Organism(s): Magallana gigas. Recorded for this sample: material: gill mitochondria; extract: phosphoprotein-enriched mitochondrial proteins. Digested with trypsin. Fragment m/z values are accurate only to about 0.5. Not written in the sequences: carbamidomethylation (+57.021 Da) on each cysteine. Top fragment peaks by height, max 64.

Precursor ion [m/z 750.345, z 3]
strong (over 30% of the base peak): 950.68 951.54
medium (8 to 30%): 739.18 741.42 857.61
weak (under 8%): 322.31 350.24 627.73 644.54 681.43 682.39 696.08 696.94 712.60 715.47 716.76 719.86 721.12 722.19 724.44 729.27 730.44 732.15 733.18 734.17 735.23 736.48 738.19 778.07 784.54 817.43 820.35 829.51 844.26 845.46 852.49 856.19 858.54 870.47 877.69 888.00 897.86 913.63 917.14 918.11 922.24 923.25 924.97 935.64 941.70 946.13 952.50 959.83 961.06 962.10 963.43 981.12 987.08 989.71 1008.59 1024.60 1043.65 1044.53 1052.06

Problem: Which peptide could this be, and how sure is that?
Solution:
1. YWGECIEQNYVFDRLEK - 95%

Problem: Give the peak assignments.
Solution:
721.12  y11^2
857.61  y13^2
950.68  y15^2
350.24  b2

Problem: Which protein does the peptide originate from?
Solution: Nardilysin (A0A8W8J0G1), residues 896 to 912 (not unique: other genes encoding it, 1).

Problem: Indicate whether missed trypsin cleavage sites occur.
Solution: Yes: after R14 (1 in all).

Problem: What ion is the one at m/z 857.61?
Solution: m/z 857.61, ion y13^2, the last 13 residues (CIEQNYVFDRLEK), charge 2+.